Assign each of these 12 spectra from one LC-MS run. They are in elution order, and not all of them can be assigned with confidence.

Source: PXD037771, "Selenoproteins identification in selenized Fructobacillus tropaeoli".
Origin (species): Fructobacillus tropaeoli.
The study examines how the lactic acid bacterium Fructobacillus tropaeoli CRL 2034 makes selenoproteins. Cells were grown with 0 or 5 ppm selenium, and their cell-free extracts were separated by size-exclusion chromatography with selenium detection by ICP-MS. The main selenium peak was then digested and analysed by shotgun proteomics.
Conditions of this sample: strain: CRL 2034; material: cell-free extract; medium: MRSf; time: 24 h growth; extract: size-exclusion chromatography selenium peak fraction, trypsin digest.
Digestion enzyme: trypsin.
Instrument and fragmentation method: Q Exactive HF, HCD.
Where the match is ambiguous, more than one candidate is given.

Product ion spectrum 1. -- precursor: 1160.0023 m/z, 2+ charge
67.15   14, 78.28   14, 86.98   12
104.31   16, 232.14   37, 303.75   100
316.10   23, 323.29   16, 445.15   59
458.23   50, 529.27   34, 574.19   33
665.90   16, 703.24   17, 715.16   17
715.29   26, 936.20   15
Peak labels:
232.14	y2
445.15	b3
458.23	y4
529.27	y5
574.19	b4
703.24	b5
Match: (pyro)-QWM(ox)EEVKNPNDQYEAPEGR (strong)
Protein match: Phosphoketolase (FTRO_0080320, A0A3F3H105)
Location: 456-474

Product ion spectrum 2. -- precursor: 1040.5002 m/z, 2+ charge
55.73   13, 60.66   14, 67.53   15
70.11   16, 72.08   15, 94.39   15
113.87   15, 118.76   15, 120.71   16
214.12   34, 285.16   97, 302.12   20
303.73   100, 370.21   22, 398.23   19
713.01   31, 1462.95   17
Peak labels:
72.08	immonium V
214.12	b2
285.16	b3
302.12	int PGM(ox)
370.21	int NAIA
Match: VNAIAPGM(ox)IVSDM(ox)TDALSDK (weak)

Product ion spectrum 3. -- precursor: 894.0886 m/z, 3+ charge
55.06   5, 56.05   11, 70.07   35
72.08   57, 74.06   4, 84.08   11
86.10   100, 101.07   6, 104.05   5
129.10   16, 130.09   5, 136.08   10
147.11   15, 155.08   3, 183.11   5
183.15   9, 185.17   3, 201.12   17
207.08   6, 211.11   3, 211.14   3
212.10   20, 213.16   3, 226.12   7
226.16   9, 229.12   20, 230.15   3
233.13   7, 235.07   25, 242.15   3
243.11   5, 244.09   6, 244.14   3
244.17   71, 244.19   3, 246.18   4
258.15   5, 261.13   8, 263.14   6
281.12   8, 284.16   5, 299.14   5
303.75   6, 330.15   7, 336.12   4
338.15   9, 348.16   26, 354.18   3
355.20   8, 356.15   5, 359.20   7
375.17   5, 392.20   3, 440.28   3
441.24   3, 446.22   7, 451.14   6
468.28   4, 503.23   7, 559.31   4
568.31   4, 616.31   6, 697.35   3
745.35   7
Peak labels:
70.07	immonium P
72.08	immonium V
74.06	y1²⁺
84.08	immonium K-NH3
86.10	immonium L/I
101.07	immonium Q
104.05	immonium M
129.10	y1-H2O
130.09	y1-NH3
136.08	immonium Y
147.11	y1
183.11	int IS-H2O
185.17	int LV-CO
201.12	int IS
211.11	int VE-H2O
212.10	int PN
213.16	int LV
226.16	y2-H2O
229.12	int VE
233.13	a2
242.15	int QL
243.11	int NQ
244.17	y2
258.15	int SGL
261.13	b2
281.12	int PNS-H2O
299.14	int PNS
336.12	int DGY
356.15	int PNSG
359.20	y3
375.17	b3
446.22	y4
451.14	int DGYD
503.23	b4
559.31	y5
568.31	int PNSGLV
616.31	b5
745.35	b6
Match: M(ox)LNQLEMPNSGLVEVDGYDISDPK (strong)
Protein match: ATPase component (GlnQ) (glnQ, A0A3F3HA98)
Location: 53-76

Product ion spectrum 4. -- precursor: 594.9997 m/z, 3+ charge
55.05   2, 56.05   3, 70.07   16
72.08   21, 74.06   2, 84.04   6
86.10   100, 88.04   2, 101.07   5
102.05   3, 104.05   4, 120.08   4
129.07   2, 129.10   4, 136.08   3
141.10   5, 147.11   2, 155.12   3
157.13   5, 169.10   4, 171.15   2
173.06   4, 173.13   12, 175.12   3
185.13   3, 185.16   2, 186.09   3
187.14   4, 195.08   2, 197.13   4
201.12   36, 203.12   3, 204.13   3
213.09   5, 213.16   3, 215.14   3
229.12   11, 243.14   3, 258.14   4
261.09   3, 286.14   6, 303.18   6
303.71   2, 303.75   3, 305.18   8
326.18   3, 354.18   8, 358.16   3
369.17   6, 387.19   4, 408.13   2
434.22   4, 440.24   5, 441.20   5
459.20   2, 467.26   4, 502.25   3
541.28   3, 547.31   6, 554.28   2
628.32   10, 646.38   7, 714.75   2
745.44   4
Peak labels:
70.07	immonium P
72.08	immonium V
74.06	y1²⁺
84.04	immonium E-H2O
86.10	immonium L/I
88.04	a1
101.07	immonium Q
102.05	immonium E
129.07	int AG
129.10	y1-H2O
141.10	int PA-CO
147.11	y1
169.10	int PA
185.16	int IV-CO
186.09	int GQ
187.14	int TL-CO
197.13	int TL-H2O
201.12	a2
204.13	y2
213.16	int IV
215.14	int TL
229.12	b2
305.18	y3
354.18	int PAGQ
358.16	b3
434.22	y4
441.20	b4-H2O
459.20	b4
467.26	int PAGQI
547.31	y5
554.28	b5-H2O
646.38	y6
745.44	y7
Match: DLETLPAGQIVVLETGK (very strong)
Further peaks fit a co-eluting peptide: DGLTVM(ox)EMFISTHGAR [z=3] - b2 173.06, y1 175.12, b3 286.14, y3 303.18, b4 387.19, y5 541.28, y6 628.32

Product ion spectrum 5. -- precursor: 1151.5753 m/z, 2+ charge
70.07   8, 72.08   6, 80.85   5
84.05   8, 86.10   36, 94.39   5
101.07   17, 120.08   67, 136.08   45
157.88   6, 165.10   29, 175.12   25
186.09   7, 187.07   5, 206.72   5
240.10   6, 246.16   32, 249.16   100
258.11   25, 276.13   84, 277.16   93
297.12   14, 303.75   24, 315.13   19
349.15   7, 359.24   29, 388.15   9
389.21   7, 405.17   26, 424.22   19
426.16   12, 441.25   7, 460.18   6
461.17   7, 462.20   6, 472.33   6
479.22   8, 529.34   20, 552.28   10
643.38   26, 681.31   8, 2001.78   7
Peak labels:
72.08	immonium V
84.05	immonium E-H2O
86.10	immonium L/I
101.07	immonium Q
120.08	immonium F
136.08	immonium Y
175.12	y1
186.09	int GQ
187.07	int EG
240.10	int QE-H2O
246.16	y2
249.16	a2
258.11	int QE
276.13	int FQ
277.16	b2
297.12	int QEG-H2O
315.13	int QEG
349.15	int GQY
359.24	y3
405.17	int FQE
424.22	b3
462.20	int FQEG
472.33	y4
529.34	y5
552.28	b4
643.38	y6
681.31	b5
Match: YIFQEGQYLDSDTVNGLLAR (very strong)
Protein match: Uncharacterized conserved protein involved in sex pheromone biosynthesis (CamS) (R53137_KAKDMLNK_01254, A0ABM9MYY1)
Location: 101-120

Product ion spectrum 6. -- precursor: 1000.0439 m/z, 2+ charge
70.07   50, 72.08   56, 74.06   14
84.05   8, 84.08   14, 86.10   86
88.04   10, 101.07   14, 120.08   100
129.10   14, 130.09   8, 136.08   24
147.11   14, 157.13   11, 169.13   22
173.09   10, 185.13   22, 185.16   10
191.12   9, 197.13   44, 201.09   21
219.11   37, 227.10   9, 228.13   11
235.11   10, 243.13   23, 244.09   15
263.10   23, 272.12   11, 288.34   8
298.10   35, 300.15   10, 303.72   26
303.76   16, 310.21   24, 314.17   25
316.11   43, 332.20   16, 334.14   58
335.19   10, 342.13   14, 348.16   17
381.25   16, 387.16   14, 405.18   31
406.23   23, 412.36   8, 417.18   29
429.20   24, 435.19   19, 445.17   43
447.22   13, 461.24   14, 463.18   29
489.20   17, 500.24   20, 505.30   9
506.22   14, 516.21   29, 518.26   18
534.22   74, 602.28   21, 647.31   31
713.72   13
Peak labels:
70.07	immonium P
72.08	immonium V
74.06	immonium T
84.05	immonium E-H2O
84.08	immonium K-NH3
86.10	immonium L/I
88.04	immonium D
120.08	immonium F
129.10	y1-H2O
130.09	y1-NH3
147.11	y1
157.13	int AL-CO
169.13	int PV-CO
173.09	a2
185.13	int AL
191.12	int FA-CO
197.13	int PV
201.09	b2
219.11	int FA
227.10	int PE
235.11	int DF-CO
243.13	int EI
263.10	int DF
298.10	b3-H2O
310.21	int LPV
314.17	int EIA
316.11	b3
332.20	int FAL
334.14	int ADF
335.19	y3
381.25	int ALPV
405.18	int ADFA
406.23	y4
435.19	a4
445.17	b4-H2O
447.22	int DFAL
463.18	b4
505.30	y5
506.22	a5
516.21	b5-H2O
534.22	b5
647.31	b6
Match: EADFALPVLAGPEIAVASTK (strong)

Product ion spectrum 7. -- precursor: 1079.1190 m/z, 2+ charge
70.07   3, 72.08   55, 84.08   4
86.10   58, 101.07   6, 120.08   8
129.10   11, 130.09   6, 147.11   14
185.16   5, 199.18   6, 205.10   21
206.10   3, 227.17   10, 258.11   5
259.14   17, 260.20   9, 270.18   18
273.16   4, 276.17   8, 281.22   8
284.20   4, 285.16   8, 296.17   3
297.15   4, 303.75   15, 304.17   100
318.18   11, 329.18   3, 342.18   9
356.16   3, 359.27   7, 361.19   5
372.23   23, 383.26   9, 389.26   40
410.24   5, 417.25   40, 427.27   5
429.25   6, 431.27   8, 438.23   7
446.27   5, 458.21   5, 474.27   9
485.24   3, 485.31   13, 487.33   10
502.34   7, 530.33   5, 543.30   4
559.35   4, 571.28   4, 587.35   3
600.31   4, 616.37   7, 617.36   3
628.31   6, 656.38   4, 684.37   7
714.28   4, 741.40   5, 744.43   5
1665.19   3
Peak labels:
72.08	immonium V
84.08	immonium K-NH3
86.10	immonium L/I
101.07	immonium Q
120.08	immonium F
129.10	y1-H2O
130.09	y1-NH3
147.11	y1
199.18	int IL-CO
205.10	b2
206.10	b2 isotope
227.17	int IL
258.11	int QE
260.20	y2
270.18	int GVI
276.17	a3
284.20	int ILG
285.16	int LGN
304.17	b3
329.18	int GGLT
342.18	int LGNG
359.27	y3
383.26	int GVIL
389.26	a4
417.25	b4
487.33	y4
502.34	a5
530.33	b5
587.35	b6
616.37	y5
684.37	b7-NH3
741.40	b8-NH3
744.43	y6
Match: FGVILGNGIGGLTTIQEQVIK (very strong)

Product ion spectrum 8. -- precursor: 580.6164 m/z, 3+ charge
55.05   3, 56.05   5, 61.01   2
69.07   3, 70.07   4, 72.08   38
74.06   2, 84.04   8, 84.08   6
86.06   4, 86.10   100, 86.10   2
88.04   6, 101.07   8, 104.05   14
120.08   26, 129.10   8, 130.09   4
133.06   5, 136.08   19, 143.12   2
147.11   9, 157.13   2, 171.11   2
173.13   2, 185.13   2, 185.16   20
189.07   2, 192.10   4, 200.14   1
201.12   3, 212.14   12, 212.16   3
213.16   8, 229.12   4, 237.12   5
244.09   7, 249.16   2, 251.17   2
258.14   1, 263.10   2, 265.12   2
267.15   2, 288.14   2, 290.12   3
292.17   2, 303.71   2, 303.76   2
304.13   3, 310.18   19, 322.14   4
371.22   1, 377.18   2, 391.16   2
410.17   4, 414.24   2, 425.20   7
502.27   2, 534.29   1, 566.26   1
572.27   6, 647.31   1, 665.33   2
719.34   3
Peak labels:
72.08	immonium V
74.06	y1²⁺
84.04	immonium Q-NH3
84.08	immonium K-NH3
86.10	immonium L/I
88.04	immonium D
101.07	immonium Q
104.05	immonium M
120.08	immonium F
129.10	y1-H2O
130.09	y1-NH3
136.08	immonium Y
147.11	y1
185.16	a2
189.07	int GM
201.12	int ID-CO
213.16	b2
229.12	int ID
237.12	int YT-CO
244.09	int DQ
263.10	int FD
265.12	int YT
290.12	int TGM
292.17	y2-H2O
304.13	int YTG-H2O
310.18	y2
322.14	int YTG
391.16	int DQF
410.17	int FFD
425.20	y3
534.29	b5
572.27	y4
647.31	b6-H2O
665.33	b6
719.34	y5
Match: VLYTGMIDQFFDYK (very strong)
Protein match: UDP-galactopyranose mutase (Glf) (R53137_KAKDMLNK_00475, A0ABM9MQX2)
Location: 243-256

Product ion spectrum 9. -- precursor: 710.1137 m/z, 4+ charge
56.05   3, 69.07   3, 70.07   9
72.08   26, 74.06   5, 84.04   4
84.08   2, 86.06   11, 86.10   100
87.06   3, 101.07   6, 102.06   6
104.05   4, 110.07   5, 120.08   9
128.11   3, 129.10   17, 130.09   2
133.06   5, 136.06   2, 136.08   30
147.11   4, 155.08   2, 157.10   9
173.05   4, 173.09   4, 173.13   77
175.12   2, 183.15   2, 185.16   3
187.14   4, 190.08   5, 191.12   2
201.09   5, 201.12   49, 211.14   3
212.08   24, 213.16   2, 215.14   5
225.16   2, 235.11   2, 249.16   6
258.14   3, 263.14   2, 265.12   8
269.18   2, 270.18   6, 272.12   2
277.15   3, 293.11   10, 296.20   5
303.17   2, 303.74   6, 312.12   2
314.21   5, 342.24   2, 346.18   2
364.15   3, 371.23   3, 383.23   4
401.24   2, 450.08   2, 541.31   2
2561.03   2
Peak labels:
72.08	immonium V
74.06	a1
84.04	immonium E-H2O
86.10	immonium L/I
87.06	immonium N
102.06	immonium E
110.07	immonium H
120.08	immonium F
136.08	immonium Y
173.09	int EA-CO
173.13	a2
175.12	y1
185.16	int VI-CO
201.09	int EA
201.12	b2
213.16	int VI
249.16	int LY-CO
263.14	int VY
265.12	int YE-CO
272.12	int AEA
277.15	int LY
293.11	int YE
296.20	b3-H2O
314.21	b3
364.15	int YEA
383.23	b4-H2O
401.24	b4
Match: TVISLYEAEAFDSLHLVYNHFVNR (weak)

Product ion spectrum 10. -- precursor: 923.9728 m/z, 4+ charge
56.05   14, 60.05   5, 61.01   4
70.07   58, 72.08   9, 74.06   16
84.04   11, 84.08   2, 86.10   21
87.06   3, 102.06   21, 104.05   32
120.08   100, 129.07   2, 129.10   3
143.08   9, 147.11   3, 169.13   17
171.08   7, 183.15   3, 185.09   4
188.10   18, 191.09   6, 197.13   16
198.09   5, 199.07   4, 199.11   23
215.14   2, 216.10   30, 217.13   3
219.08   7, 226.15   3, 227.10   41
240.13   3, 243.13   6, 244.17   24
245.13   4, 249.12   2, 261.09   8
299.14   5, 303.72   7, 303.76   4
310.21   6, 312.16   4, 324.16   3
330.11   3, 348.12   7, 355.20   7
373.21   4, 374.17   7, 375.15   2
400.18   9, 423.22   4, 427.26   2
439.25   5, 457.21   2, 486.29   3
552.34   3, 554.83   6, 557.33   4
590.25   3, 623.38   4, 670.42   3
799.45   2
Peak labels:
60.05	immonium S
70.07	immonium P
72.08	immonium V
74.06	y1²⁺
84.04	immonium E-H2O
84.08	immonium K-NH3
86.10	immonium L/I
87.06	a1
102.06	immonium E
104.05	immonium M
120.08	immonium F
129.10	y1-H2O
147.11	y1
169.13	int PV-CO
188.10	a2
191.09	int SM-CO
197.13	int PV
198.09	b2-H2O
199.07	b2-NH3
199.11	int PE-CO
215.14	int LT
216.10	b2
217.13	int FP-CO
219.08	int SM
226.15	y2-H2O
227.10	int PE
243.13	int LE
244.17	y2
245.13	int FP
261.09	int ME
299.14	b3-H2O
310.21	int PLV
324.16	int PEP
330.11	int ESM-H2O
348.12	int ESM
355.20	y3-H2O
373.21	y3
374.17	int EFP
375.15	int TTGD
400.18	b4-H2O
423.22	int PEPV
427.26	int IELA
439.25	int EPVI
457.21	b5-H2O
486.29	y4
552.34	int PLVLE
554.83	y10²⁺
557.33	y5
590.25	b6
623.38	int PVIELA
670.42	y6
799.45	y7
Match: NTTTGDSLTAVDHPLVLESMEFPEPVIELAIEPK (strong)
Protein match: Elongation factor G (fusA, A0A3F3HA15)
Location: 391-424

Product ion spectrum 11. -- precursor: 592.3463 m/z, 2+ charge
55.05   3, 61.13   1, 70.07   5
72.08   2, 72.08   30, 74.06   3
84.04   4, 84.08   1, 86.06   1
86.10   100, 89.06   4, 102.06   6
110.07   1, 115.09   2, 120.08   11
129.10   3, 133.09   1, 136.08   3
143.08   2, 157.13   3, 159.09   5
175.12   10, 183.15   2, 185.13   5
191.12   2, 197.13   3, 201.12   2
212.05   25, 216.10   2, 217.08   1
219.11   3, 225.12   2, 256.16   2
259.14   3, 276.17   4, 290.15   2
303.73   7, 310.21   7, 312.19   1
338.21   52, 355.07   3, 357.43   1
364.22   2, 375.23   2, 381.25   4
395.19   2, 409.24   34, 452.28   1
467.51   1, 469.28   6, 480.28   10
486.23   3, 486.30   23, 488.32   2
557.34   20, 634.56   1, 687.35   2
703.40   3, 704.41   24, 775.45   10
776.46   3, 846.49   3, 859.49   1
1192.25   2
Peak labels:
70.07	immonium P
74.06	immonium T
84.04	a1
86.10	immonium L/I
115.09	int AA-CO
120.08	immonium F
143.08	int AA
157.13	int LA-CO
175.12	y1
185.13	int LA
191.12	int AF-CO
197.13	a2
219.11	int AF
225.12	b2
256.16	int LAA
259.14	y2-NH3
276.17	y2
290.15	int AAF
310.21	a3
312.19	int PIT
338.21	b3
381.25	a4
409.24	b4
469.28	y4-NH3
480.28	b5
486.30	y4
557.34	y5
704.41	y6
775.45	y7
846.49	y8
Match: (pyro)-QLLAAFAPITR (very strong)

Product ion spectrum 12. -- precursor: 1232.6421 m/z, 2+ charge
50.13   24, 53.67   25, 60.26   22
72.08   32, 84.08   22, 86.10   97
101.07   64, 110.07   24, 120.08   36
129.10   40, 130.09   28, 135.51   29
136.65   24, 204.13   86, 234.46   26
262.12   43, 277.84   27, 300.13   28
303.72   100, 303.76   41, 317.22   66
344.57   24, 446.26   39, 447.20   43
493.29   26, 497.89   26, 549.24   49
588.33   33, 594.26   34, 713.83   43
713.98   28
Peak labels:
72.08	immonium V
84.08	immonium K-NH3
86.10	immonium L/I
101.07	immonium Q
120.08	immonium F
129.10	y1-H2O
130.09	y1-NH3
204.13	y2
262.12	int NF
300.13	int GQN
317.22	y3
446.26	y4
447.20	b4
588.33	y6
594.26	b5
Match: FGQNFLTDQNILTGIVDAAELGK (strong)
Protein match: Ribosomal RNA small subunit methyltransferase A (ksgA, A0A3F3HDX8)
Location: 28-50